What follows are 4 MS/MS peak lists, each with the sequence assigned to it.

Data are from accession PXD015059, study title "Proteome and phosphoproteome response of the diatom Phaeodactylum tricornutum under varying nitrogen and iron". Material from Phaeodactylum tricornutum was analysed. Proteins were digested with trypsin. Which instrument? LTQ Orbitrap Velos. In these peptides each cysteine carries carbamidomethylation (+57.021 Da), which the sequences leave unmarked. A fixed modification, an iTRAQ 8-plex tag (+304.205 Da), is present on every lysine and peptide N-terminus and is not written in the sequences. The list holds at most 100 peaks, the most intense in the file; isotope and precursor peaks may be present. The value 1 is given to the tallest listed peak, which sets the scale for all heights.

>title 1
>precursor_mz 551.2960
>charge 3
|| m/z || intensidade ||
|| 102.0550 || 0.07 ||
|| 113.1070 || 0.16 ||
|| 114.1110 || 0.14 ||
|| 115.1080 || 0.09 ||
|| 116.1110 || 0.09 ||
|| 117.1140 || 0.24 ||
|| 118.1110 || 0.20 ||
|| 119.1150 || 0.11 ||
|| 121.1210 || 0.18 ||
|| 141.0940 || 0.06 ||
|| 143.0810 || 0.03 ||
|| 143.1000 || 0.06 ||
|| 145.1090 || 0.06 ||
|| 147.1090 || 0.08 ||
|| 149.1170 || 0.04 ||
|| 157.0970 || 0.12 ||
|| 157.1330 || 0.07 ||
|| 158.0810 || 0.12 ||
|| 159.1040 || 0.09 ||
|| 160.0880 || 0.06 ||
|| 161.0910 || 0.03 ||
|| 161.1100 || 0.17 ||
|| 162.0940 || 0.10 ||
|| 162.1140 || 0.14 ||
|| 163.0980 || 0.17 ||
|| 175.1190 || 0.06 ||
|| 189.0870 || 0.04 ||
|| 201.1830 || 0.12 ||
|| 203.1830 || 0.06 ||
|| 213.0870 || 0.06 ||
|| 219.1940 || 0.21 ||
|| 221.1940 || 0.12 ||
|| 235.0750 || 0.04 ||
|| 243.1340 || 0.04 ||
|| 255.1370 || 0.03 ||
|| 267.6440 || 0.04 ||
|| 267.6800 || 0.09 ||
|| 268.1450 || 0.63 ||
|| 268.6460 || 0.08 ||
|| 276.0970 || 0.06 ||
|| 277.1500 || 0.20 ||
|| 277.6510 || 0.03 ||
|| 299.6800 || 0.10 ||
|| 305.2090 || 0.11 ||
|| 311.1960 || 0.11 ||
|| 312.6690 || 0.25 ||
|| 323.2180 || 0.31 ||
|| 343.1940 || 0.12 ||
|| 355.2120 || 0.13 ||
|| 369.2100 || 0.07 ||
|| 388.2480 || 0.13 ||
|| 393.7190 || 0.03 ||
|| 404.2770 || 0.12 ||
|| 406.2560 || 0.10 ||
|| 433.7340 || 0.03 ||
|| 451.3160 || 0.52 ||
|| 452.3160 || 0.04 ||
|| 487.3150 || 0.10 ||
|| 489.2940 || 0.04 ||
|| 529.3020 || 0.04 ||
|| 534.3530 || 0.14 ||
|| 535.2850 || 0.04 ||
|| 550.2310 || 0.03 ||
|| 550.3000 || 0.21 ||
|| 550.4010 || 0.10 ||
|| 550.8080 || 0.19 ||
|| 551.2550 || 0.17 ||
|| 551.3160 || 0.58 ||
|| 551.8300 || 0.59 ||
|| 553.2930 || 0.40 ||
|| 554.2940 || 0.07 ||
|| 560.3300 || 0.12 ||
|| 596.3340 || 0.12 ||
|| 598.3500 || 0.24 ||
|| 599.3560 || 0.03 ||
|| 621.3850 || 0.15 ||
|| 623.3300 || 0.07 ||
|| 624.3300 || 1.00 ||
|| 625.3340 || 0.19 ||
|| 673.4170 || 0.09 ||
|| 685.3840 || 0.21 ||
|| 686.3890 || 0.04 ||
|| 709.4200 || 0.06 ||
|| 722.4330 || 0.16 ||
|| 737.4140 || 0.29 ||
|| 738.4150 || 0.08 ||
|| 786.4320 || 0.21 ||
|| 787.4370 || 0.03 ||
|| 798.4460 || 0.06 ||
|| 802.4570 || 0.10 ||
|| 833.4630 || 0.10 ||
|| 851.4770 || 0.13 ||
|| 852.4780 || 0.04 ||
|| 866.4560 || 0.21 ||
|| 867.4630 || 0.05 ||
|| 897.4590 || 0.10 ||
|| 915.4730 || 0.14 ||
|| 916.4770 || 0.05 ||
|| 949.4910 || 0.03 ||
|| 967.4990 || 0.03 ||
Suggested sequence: TM(ox)AIETSM(ox)K - 0.99
Mass error: -7.3 ppm
Taxon: Phaeodactylum tricornutum
Fragment annotation:
* 102.0550 = immonium E
* 113.1070 = reporter ion
* 114.1110 = reporter ion
* 115.1080 = reporter ion
* 116.1110 = reporter ion
* 117.1140 = reporter ion
* 118.1110 = reporter ion
* 119.1150 = reporter ion
* 121.1210 = reporter ion
* 267.6800 = y2-CH4SO^2
* 299.6800 = y2^2
* 305.2090 = cleaved tag
* 311.1960 = y3-CH4SO^2
* 343.1940 = y3^2
* 393.7190 = y4^2
* 406.2560 = b1
* 451.3160 = y1
* 452.3160 = y1 M+1
* 489.2940 = b2-CH4SO
* 534.3530 = y2-CH4SO
* 535.2850 = b2-H2O
* 553.2930 = b2
* 554.2940 = b2 M+1
* 560.3300 = b3-CH4SO
* 596.3340 = a3
* 598.3500 = y2
* 599.3560 = y2 M+1
* 621.3850 = y3-CH4SO
* 624.3300 = b3
* 625.3340 = b3 M+1
* 673.4170 = b4-CH4SO
* 685.3840 = y3
* 686.3890 = y3 M+1
* 709.4200 = a4
* 722.4330 = y4-CH4SO
* 737.4140 = b4
* 738.4150 = b4 M+1
* 786.4320 = y4
* 787.4370 = y4 M+1
* 802.4570 = b5-CH4SO
* 851.4770 = y5-CH4SO
* 852.4780 = y5-CH4SO M+1
* 866.4560 = b5
* 867.4630 = b5 M+1
* 897.4590 = y5-H2O
* 915.4730 = y5
* 916.4770 = y5 M+1
* 949.4910 = b6-H2O
* 967.4990 = b6

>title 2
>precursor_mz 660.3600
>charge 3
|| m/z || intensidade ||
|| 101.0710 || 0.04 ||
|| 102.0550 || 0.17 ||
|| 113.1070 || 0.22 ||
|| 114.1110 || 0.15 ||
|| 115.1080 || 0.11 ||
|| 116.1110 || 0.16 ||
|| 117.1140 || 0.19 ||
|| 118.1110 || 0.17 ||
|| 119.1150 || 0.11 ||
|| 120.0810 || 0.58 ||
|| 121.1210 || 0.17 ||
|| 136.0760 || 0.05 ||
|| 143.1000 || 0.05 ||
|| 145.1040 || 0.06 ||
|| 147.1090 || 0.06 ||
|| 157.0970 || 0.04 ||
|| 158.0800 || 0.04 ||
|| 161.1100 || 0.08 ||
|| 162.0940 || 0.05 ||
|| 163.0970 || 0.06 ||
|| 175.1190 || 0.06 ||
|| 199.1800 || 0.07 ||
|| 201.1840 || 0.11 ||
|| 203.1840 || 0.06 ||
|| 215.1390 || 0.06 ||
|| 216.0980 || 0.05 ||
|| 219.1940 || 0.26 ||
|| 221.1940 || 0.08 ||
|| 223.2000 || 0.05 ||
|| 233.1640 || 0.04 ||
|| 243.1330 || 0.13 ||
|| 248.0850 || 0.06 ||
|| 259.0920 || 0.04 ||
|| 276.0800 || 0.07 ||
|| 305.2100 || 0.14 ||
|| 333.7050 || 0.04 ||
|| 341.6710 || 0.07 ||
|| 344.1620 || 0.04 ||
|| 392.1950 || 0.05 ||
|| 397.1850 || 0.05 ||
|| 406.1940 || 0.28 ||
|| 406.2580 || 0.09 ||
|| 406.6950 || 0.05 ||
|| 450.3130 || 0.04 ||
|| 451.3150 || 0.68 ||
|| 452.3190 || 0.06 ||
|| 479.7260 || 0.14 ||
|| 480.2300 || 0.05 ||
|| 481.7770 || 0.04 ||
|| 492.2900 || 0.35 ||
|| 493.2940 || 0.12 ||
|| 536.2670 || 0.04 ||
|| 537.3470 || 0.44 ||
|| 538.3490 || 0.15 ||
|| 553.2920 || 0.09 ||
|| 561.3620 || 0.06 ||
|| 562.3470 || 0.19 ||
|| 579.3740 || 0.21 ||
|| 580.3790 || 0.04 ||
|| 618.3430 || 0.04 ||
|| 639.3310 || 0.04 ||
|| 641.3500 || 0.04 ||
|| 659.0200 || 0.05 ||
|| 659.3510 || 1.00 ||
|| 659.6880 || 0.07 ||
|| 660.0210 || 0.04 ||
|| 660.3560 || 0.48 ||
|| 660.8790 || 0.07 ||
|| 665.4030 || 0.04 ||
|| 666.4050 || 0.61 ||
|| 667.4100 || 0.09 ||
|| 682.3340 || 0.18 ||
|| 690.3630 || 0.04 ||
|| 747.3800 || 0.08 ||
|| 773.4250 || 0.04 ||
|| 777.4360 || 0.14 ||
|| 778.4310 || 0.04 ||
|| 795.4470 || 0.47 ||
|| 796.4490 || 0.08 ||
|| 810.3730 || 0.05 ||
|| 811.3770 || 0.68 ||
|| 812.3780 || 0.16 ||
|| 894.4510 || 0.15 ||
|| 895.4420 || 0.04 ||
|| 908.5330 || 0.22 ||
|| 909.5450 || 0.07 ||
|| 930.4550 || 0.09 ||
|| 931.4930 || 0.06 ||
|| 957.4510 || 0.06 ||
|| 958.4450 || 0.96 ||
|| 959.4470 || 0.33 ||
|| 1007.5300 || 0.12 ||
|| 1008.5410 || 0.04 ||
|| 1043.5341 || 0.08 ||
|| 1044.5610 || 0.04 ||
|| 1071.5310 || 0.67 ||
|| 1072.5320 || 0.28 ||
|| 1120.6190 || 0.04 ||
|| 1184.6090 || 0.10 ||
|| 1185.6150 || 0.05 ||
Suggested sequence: TM(ox)EEFLLESQK - 0.99
Mass error: +2.0 ppm
Taxon: Phaeodactylum tricornutum
Fragment annotation:
* 101.0710 = immonium Q
* 102.0550 = immonium E
* 113.1070 = reporter ion
* 114.1110 = reporter ion
* 115.1080 = reporter ion
* 116.1110 = reporter ion
* 117.1140 = reporter ion
* 118.1110 = reporter ion
* 119.1150 = reporter ion
* 121.1210 = reporter ion
* 215.1390 = internal LE-CO
* 216.0980 = internal SQ
* 243.1330 = internal LE
* 259.0920 = internal EE
* 305.2100 = cleaved tag
* 333.7050 = y3^2
* 406.2580 = b1
* 451.3150 = y1
* 452.3190 = y1 M+1
* 553.2920 = b2
* 561.3620 = y2-H2O
* 562.3470 = y2-NH3
* 579.3740 = y2
* 580.3790 = y2 M+1
* 660.3560 = prec^3
* 666.4050 = y3
* 667.4100 = y3 M+1
* 682.3340 = b3
* 747.3800 = b4-CH4SO
* 777.4360 = y4-H2O
* 795.4470 = y4
* 796.4490 = y4 M+1
* 811.3770 = b4
* 812.3780 = b4 M+1
* 894.4510 = b5-CH4SO
* 908.5330 = y5
* 930.4550 = a5
* 958.4450 = b5
* 959.4470 = b5 M+1
* 1007.5300 = b6-CH4SO
* 1008.5410 = b6-CH4SO M+1
* 1043.5341 = a6
* 1071.5310 = b6
* 1072.5320 = b6 M+1
* 1120.6190 = b7-CH4SO
* 1184.6090 = b7
* 1185.6150 = b7 M+1

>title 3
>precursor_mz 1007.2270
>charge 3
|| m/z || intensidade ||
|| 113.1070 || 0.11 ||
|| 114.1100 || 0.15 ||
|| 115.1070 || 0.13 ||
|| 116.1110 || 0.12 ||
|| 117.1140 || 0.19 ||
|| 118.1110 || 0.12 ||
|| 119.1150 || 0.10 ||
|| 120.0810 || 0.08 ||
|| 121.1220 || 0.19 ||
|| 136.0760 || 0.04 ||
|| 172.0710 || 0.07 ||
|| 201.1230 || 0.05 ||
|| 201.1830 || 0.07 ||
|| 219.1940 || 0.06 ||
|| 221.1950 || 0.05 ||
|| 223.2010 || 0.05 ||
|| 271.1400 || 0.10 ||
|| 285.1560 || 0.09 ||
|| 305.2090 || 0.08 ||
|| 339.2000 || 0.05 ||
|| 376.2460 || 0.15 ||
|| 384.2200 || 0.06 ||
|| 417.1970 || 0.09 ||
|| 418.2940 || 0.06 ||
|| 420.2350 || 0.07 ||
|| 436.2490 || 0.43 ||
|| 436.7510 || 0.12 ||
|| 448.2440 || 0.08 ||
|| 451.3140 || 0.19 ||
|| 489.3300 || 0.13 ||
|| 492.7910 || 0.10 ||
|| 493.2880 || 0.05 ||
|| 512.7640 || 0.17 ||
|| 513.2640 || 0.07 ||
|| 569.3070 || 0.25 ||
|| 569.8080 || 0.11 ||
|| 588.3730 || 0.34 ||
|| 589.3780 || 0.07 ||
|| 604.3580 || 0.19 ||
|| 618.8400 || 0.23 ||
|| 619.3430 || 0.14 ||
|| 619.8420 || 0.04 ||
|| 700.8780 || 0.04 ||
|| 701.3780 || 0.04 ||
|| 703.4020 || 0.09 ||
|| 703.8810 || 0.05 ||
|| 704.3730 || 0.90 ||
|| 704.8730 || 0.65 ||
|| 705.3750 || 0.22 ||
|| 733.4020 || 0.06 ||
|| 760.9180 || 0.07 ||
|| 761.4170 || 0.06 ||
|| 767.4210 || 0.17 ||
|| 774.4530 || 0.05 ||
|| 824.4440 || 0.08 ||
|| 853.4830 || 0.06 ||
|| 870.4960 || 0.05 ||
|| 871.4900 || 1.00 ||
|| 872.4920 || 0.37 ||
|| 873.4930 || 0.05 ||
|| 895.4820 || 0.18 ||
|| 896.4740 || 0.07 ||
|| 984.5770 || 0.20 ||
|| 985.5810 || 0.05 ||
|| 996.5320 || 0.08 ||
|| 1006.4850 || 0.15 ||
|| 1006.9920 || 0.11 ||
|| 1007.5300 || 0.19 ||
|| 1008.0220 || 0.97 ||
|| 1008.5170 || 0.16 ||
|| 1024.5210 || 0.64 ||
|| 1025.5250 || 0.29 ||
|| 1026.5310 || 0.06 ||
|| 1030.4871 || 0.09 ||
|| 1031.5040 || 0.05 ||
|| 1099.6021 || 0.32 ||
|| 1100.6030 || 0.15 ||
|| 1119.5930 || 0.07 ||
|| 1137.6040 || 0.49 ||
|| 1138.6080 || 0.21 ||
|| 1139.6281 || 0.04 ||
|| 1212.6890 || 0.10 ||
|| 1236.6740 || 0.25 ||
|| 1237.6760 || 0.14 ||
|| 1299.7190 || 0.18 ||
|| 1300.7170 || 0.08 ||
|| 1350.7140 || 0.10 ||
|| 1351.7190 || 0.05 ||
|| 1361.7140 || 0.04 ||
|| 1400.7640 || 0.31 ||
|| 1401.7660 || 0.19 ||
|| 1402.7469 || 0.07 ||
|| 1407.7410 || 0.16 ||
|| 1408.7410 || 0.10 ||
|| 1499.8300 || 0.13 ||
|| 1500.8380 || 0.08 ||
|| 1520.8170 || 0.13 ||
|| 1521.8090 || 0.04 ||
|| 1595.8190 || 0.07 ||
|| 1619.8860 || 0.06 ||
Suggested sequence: AIDYGAEIVNGLVTSIDIPADHK - 0.99
Mass error: +3.5 ppm
Taxon: Phaeodactylum tricornutum
Fragment annotation:
* 113.1070 = reporter ion
* 114.1100 = reporter ion
* 115.1070 = reporter ion
* 116.1110 = reporter ion
* 117.1140 = reporter ion
* 118.1110 = reporter ion
* 119.1150 = reporter ion
* 121.1220 = reporter ion
* 136.0760 = immonium Y
* 172.0710 = internal NG
* 201.1230 = internal VT
* 271.1400 = internal VNG
* 285.1560 = internal NGL
* 305.2090 = cleaved tag
* 376.2460 = b1
* 384.2200 = internal IVNG
* 417.1970 = internal TSID
* 436.2490 = y5^2
* 436.7510 = y5^2 M+1
* 451.3140 = y1
* 489.3300 = b2
* 492.7910 = y6^2
* 493.2880 = y6^2 M+1
* 588.3730 = y2
* 589.3780 = y2 M+1
* 604.3580 = b3
* 700.8780 = y10^2
* 701.3780 = y10^2 M+1
* 703.4020 = y3
* 767.4210 = b4
* 824.4440 = b5
* 853.4830 = y5-H2O
* 871.4900 = y5
* 872.4920 = y5 M+1
* 873.4930 = y5 M+2
* 895.4820 = b6
* 984.5770 = y6
* 985.5810 = y6 M+1
* 996.5320 = a7
* 1024.5210 = b7
* 1025.5250 = b7 M+1
* 1026.5310 = b7 M+2
* 1099.6021 = y7
* 1100.6030 = y7 M+1
* 1119.5930 = b8-H2O
* 1137.6040 = b8
* 1138.6080 = b8 M+1
* 1212.6890 = y8
* 1236.6740 = b9
* 1237.6760 = b9 M+1
* 1299.7190 = y9
* 1300.7170 = y9 M+1
* 1350.7140 = b10
* 1351.7190 = b10 M+1
* 1400.7640 = y10
* 1401.7660 = y10 M+1
* 1407.7410 = b11
* 1408.7410 = b11 M+1
* 1499.8300 = y11
* 1500.8380 = y11 M+1
* 1520.8170 = b12
* 1521.8090 = b12 M+1
* 1619.8860 = b13

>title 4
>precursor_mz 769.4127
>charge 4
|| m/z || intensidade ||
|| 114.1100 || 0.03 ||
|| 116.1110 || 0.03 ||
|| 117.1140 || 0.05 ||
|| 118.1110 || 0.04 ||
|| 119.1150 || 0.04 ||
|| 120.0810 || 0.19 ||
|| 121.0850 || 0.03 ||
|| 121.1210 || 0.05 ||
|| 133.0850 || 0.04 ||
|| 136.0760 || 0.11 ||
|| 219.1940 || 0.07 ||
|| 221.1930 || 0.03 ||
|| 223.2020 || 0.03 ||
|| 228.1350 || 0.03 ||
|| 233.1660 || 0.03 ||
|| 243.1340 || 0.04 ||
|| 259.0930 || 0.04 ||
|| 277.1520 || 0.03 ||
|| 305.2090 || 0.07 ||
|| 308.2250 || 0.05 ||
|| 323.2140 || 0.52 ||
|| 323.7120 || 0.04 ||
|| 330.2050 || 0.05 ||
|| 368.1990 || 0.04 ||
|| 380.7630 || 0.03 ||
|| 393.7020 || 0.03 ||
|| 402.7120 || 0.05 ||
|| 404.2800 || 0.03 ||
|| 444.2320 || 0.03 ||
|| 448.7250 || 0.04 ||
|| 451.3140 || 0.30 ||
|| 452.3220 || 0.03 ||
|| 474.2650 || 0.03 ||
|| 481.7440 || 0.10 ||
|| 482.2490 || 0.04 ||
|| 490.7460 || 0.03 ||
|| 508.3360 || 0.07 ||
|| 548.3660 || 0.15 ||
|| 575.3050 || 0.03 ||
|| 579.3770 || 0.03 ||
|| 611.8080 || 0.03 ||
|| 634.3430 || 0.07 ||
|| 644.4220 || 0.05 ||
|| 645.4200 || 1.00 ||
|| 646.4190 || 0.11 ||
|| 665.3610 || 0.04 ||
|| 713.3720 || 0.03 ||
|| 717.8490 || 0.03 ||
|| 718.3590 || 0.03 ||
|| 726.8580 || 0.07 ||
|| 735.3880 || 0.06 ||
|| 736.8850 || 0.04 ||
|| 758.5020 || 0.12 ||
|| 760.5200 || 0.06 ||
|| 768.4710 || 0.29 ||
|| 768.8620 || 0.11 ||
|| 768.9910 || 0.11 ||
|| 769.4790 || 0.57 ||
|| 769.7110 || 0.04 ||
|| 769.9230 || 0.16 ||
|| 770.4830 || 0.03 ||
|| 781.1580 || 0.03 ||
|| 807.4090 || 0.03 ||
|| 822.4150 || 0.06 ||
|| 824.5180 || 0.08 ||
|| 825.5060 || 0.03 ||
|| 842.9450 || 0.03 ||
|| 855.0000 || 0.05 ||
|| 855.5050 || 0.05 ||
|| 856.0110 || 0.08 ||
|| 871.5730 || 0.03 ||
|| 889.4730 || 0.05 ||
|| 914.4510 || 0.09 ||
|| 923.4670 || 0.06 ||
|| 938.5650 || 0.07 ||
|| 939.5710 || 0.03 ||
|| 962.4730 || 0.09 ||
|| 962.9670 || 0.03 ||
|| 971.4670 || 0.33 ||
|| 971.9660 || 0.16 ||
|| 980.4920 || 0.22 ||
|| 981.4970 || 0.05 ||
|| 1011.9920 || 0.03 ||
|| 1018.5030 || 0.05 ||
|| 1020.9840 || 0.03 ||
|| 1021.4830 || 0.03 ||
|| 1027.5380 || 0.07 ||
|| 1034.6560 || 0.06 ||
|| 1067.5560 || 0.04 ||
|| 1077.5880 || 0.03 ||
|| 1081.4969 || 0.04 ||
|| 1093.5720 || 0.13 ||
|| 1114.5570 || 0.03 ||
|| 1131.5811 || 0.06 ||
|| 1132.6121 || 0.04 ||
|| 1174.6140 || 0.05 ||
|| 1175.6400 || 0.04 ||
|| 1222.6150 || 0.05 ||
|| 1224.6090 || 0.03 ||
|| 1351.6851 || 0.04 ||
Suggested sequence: NSQTSTGLEETFDNLVYLLPPK - 0.99
Mass error: -7.0 ppm
Taxon: Phaeodactylum tricornutum
Fragment annotation:
* 114.1100 = reporter ion
* 116.1110 = reporter ion
* 117.1140 = reporter ion
* 118.1110 = reporter ion
* 119.1150 = reporter ion
* 121.1210 = reporter ion
* 136.0760 = immonium Y
* 228.1350 = internal NL
* 243.1340 = internal LE
* 259.0930 = internal EE
* 277.1520 = internal YL
* 305.2090 = cleaved tag
* 323.2140 = y3^2
* 451.3140 = y1
* 548.3660 = y2
* 634.3430 = b3
* 645.4200 = y3
* 646.4190 = y3 M+1
* 735.3880 = b4
* 758.5020 = y4
* 822.4150 = b5
* 923.4670 = b6
* 962.4730 = b7-H2O
* 980.4920 = b7
* 981.4970 = b7 M+1
* 1034.6560 = y6
* 1093.5720 = b8
* 1222.6150 = b9